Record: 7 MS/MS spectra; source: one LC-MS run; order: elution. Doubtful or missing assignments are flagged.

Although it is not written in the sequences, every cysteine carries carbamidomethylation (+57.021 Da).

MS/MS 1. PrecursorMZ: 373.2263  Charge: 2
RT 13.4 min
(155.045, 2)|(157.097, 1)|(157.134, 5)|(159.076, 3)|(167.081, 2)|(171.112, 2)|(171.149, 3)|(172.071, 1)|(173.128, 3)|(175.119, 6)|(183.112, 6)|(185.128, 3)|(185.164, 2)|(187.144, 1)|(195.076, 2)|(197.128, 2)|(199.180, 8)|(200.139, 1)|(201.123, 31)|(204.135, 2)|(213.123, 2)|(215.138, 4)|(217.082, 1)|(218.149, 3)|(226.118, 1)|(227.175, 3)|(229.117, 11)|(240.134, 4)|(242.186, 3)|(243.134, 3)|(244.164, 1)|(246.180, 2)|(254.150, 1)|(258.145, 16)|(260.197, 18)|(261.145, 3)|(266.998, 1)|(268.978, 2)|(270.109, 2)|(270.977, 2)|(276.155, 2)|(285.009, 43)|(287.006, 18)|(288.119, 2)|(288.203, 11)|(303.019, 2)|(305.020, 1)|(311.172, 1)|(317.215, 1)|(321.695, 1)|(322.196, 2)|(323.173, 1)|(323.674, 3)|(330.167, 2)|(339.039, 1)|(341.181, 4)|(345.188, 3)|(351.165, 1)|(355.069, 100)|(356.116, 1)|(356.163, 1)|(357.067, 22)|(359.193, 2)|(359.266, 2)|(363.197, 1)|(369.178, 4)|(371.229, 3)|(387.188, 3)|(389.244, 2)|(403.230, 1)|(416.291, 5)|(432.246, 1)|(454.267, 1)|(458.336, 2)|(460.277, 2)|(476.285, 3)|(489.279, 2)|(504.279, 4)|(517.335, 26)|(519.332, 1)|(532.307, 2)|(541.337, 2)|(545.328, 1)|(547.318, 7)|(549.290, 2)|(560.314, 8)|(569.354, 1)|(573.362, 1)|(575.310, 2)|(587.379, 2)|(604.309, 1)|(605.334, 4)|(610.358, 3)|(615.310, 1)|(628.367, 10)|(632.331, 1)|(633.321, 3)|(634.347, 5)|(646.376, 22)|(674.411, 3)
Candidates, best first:
  VETGVLK (60%)
Peak identities: 201.123: a2, 229.117: b2, 240.134: int(TGV-H2O), 242.186: y2-H2O, 258.145: int(TGV), 260.197: y2, 270.109: int(ETG-H2O), 288.119: int(ETG), 330.167: b3, 359.193: a4, 359.266: y3, 369.178: b4-H2O, 371.229: int(TGVL), 387.188: b4, 416.291: y4, 517.335: y5, 628.367: y6-H2O, 646.376: y6

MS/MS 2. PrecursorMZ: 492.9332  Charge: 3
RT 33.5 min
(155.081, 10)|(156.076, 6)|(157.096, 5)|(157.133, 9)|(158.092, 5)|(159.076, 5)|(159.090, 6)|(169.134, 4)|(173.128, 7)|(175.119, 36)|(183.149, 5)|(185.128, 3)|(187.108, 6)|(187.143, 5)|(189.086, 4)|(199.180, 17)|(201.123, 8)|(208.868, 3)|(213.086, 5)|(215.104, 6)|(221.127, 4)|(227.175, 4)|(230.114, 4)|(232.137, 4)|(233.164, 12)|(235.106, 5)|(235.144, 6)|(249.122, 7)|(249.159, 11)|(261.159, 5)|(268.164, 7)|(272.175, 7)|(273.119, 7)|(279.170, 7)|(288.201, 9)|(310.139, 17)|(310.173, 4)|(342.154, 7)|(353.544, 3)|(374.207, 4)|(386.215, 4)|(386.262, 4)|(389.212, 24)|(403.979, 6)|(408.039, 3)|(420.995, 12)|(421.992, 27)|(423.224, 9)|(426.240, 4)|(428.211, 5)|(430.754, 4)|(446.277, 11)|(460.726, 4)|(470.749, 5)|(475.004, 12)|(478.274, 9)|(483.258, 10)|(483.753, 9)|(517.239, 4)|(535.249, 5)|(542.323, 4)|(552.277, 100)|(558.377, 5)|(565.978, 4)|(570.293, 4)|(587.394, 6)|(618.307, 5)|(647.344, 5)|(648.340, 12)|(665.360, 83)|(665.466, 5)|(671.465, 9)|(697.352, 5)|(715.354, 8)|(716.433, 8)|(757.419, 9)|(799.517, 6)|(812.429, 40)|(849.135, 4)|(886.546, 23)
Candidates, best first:
  KNPPDIFLYVDR (90%)
Bonds covered: 5 of 11
Peak identities: 158.092: y1-NH3, 175.119: y1, 273.119: y2-NH3, 310.139: int(PPD), 389.212: y3, 423.224: int(PPDI), 535.249: b5-NH3, 552.277: b5, 570.293: int(PPDIF), 647.344: b6-H2O, 648.340: b6-NH3, 665.360: b6, 812.429: b7

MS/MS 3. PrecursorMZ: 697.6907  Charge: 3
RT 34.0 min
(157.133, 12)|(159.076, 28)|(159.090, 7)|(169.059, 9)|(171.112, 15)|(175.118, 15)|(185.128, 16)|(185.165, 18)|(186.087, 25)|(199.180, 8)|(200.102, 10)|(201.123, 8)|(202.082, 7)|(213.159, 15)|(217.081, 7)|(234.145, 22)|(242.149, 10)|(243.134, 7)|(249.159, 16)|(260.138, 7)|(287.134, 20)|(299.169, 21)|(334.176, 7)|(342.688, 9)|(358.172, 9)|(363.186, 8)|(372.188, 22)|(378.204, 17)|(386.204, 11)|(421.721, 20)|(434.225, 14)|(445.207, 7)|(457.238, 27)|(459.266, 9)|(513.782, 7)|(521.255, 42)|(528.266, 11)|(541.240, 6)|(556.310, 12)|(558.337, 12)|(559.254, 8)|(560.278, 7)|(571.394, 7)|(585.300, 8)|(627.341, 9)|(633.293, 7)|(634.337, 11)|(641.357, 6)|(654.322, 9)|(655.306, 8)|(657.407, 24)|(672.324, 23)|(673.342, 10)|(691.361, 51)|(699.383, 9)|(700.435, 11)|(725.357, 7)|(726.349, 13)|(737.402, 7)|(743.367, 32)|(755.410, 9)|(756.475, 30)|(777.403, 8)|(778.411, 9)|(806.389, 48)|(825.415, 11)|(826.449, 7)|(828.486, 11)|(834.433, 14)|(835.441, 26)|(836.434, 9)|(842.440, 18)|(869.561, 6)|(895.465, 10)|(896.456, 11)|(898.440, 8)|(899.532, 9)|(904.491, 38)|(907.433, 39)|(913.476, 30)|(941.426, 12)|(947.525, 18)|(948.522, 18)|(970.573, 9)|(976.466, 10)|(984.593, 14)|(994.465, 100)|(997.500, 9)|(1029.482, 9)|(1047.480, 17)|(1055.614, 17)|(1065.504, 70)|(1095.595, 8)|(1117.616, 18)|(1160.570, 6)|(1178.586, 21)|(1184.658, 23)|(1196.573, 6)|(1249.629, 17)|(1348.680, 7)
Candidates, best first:
  SAQASNIAVALASTDGLSAESK (99%)
Bonds covered: 19 of 21
Peak identities: 157.133: int(IA-CO), 159.076: b2, 171.112: int(AV), 185.128: int(IA), 200.102: int(AQ), 201.123: int(LS), 202.082: int(SN), 217.081: int(TD), 234.145: y2, 242.149: int(AVA), 287.134: b3, 299.169: int(NIA), 358.172: b4, 363.186: y3, 386.204: int(ASNI), 434.225: y4, 445.207: b5, 521.255: y5, 541.240: b6-H2O, 559.254: b6, 634.337: y6, 654.322: b7-H2O, 655.306: b7-NH3, 672.324: b7, 673.342: y7-H2O, 691.361: y7, 725.357: b8-H2O, 726.349: b8-NH3, 743.367: b8, 806.389: y8, 825.415: b9-NH3, 842.440: b9, 895.465: b10-H2O, 896.456: b10-NH3, 907.433: y9, 913.476: b10, 976.466: y10-H2O, 994.465: y10, 1047.480: y11-H2O, 1065.504: y11, 1160.570: y12-H2O, 1178.586: y12, 1249.629: y13, 1348.680: y14

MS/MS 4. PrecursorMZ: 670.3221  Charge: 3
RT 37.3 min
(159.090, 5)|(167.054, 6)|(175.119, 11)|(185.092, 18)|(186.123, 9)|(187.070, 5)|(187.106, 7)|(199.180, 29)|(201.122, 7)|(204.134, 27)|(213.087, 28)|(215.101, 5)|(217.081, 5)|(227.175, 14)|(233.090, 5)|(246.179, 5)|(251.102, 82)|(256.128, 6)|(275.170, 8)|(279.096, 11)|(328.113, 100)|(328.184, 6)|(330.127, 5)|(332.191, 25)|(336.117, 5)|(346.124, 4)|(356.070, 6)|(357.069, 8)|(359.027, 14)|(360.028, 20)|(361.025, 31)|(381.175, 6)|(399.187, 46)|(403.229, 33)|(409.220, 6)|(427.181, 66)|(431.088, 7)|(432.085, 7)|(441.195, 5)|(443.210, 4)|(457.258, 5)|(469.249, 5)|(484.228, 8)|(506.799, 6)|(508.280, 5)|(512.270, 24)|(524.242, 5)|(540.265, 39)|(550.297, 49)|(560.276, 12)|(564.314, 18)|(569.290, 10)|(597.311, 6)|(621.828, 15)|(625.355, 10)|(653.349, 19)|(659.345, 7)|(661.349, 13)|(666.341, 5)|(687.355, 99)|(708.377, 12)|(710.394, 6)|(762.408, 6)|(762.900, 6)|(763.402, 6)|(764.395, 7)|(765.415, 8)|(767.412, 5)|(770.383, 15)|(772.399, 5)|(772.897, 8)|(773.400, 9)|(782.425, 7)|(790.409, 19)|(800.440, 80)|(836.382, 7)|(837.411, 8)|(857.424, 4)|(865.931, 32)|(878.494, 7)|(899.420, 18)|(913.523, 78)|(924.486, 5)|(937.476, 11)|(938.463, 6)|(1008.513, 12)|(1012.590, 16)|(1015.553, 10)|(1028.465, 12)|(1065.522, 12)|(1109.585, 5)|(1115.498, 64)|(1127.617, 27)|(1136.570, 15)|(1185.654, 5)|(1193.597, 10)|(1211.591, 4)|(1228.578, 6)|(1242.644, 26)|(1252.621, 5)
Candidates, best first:
  DYGEETEGLHIVQEYVK (90%)
Bonds covered: 10 of 16
Peak identities: 246.179: y2, 251.102: a2, 279.096: b2, 336.117: b3, 508.280: y8++, 666.341: y5, 708.377: y12++, 765.415: y6, 772.897: y13++, 773.400: y13++ M+1, 837.411: y14++, 857.424: y15-NH3++, 865.931: y15++, 878.494: y7, 938.463: y16-H2O++, 1015.553: y8, 1185.654: y10

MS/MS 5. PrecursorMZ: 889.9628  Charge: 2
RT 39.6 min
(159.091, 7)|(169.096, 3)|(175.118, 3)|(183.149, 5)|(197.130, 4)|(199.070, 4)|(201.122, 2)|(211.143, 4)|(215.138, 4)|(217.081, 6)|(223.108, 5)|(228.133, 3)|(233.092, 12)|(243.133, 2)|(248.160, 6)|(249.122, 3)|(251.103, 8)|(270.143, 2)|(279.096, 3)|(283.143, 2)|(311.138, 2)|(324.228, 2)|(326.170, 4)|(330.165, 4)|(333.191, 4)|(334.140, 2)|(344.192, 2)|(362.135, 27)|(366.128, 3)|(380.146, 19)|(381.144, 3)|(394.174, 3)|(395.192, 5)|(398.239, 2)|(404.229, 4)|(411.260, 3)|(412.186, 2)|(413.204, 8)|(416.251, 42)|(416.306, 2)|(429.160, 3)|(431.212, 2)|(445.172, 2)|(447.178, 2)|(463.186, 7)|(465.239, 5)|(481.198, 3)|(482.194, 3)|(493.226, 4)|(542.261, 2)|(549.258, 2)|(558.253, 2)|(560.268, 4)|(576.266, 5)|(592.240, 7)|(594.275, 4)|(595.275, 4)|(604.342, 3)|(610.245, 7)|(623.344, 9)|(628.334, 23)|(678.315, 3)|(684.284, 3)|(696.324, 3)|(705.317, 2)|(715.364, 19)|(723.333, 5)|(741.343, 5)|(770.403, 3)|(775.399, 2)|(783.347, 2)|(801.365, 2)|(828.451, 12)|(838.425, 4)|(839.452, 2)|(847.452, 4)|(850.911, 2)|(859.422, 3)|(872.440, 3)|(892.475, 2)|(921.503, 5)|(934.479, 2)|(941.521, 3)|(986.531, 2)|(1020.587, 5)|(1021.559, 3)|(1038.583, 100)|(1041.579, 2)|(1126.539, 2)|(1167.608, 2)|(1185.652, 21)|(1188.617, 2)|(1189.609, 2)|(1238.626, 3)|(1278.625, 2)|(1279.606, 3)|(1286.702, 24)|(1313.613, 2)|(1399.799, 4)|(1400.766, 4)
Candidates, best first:
  YSEITFPILSPDPATK (99%)
Bonds covered: 11 of 15
Peak identities: 169.096: int(PA), 183.149: int(PI-CO), 197.130: int(IT-H2O), 199.070: int(SE-H2O), 201.122: int(LS), 211.143: int(PI), 215.138: int(IT), 217.081: int(SE), 223.108: a2, 233.092: b2-H2O, 243.133: int(EI), 248.160: y2, 249.122: int(TF), 251.103: b2, 270.143: int(PAT), 324.228: int(PIL), 330.165: int(SEI), 362.135: b3-H2O, 380.146: b3, 398.239: y4-H2O, 411.260: int(PILS), 413.204: int(LSPD), 416.251: y4, 431.212: int(SEIT), 493.226: b4, 576.266: b5-H2O, 594.275: b5, 623.344: int(PILSPD), 628.334: y6, 715.364: y7, 723.333: b6-H2O, 741.343: b6, 828.451: y8, 941.521: y9, 1020.587: y10-H2O, 1021.559: y10-NH3, 1038.583: y10, 1185.652: y11, 1286.702: y12, 1399.799: y13

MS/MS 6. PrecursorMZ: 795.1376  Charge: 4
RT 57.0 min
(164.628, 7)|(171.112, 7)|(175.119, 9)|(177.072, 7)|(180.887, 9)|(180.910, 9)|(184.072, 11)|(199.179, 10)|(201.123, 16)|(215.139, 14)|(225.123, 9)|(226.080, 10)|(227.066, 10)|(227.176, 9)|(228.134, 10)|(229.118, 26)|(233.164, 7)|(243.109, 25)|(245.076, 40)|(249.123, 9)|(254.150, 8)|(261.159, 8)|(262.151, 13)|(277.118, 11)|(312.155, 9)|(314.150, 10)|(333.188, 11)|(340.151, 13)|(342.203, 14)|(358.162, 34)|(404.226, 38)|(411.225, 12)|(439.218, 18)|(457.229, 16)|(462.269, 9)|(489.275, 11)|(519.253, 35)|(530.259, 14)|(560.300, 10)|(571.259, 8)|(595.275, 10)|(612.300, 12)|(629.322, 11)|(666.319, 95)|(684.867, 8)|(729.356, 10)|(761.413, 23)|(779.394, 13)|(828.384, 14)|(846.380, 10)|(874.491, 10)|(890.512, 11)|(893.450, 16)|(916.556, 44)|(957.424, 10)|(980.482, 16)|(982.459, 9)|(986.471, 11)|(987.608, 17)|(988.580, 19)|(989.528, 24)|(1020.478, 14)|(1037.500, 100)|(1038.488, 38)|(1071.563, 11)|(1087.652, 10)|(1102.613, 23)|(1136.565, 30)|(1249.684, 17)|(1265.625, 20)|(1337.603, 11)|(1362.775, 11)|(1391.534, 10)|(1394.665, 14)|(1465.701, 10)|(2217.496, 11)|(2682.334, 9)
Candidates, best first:
  EDIVSSLNQVESAVNQAQEVGSNIFDAASR (99%)
Bonds covered: 17 of 29
Peak identities: 171.112: int(AV), 175.119: y1, 201.123: int(SL), 227.066: b2-H2O, 228.134: int(LN), 229.118: int(DI), 233.164: int(IF-CO), 243.109: int(NQ), 245.076: b2, 261.159: int(IF), 262.151: y2, 333.188: y3, 340.151: b3-H2O, 358.162: b3, 404.226: y4, 439.218: b4-H2O, 457.229: b4, 519.253: y5, 666.319: y6, 779.394: y7, 893.450: y8, 980.482: y9, 982.459: y19++, 986.471: b9, 1020.478: y10-NH3, 1037.500: y10, 1038.488: y20-NH3++, 1136.565: y11, 1265.625: y12

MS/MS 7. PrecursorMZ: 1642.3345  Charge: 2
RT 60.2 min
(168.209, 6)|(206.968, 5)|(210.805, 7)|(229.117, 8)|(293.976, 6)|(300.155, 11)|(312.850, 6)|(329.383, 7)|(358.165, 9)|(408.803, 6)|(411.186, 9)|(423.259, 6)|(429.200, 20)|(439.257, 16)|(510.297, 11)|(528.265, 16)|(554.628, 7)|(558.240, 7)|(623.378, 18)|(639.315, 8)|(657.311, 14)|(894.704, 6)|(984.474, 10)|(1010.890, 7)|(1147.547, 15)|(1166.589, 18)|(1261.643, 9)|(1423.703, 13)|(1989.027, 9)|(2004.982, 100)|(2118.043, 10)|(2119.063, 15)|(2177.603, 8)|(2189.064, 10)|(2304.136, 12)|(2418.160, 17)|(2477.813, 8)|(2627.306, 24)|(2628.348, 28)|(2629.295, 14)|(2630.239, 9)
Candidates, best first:
  EAVEVEPILDALPNLEQYIYCSSAGVYLK (90%)
Bonds covered: 12 of 28
Peak identities: 229.117: int(VE), 300.155: b3, 411.186: b4-H2O, 423.259: y3, 429.200: b4, 439.257: int(VEPI), 528.265: b5, 623.378: int(PILDAL), 657.311: b6, 984.474: y9, 1147.547: y10, 1166.589: b11, 1261.643: b12-H2O, 1423.703: y12, 2004.982: y17, 2118.043: y18, 2119.063: b19-H2O, 2189.064: y19, 2304.136: y20, 2627.306: y23

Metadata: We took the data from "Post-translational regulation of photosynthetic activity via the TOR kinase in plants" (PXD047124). Taxonomy: Nicotiana benthamiana. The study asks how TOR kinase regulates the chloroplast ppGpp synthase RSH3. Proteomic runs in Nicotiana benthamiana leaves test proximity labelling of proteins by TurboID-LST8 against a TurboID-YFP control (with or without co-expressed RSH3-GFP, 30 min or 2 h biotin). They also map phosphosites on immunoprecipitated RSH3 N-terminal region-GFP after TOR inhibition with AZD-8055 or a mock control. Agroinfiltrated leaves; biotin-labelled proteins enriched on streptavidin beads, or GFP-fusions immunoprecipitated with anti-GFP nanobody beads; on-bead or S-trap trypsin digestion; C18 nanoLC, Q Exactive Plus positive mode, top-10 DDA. Conditions of this sample: material: leaf; treatment: biotin labelling; time: 30 min; extract: streptavidin enrichment of biotinylated proteins. Digestion: trypsin. For these spectra the fragmentation method was HCD.